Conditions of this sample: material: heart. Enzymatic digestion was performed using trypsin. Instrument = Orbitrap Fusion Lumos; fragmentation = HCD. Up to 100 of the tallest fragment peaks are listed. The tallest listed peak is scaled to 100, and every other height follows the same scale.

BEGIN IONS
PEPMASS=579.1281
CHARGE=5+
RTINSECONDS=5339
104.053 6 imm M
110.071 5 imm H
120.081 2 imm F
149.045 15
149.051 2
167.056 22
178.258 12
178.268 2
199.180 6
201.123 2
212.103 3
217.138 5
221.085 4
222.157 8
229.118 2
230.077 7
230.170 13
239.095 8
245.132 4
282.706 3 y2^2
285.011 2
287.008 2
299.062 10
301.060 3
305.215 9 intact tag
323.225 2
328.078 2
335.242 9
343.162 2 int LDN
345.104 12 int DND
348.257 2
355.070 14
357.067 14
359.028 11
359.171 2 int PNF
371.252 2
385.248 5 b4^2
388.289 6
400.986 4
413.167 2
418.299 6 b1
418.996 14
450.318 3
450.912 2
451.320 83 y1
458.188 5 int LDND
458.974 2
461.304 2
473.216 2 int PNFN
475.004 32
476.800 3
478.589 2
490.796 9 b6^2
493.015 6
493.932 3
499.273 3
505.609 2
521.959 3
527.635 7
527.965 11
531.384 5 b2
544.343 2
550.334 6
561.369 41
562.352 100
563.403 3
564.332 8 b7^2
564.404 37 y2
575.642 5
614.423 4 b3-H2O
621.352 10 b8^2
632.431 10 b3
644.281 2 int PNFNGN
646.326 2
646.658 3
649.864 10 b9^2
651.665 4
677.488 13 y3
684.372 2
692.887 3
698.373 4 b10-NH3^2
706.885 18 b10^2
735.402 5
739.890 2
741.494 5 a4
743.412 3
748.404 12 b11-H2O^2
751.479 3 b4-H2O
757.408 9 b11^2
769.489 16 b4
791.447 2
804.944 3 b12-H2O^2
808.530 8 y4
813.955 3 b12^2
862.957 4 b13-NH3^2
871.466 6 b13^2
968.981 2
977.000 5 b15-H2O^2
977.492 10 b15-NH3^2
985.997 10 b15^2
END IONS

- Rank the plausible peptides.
  [TMTpro]-IITHPNFNGNTLDNDIMLIK[TMTpro] (0.99)

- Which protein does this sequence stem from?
  Trypsin (P00761, Sus scrofa), residues 78 to 97.

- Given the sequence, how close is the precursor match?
  The m/z should be 579.1247 in theory, so the error is +5.8 ppm.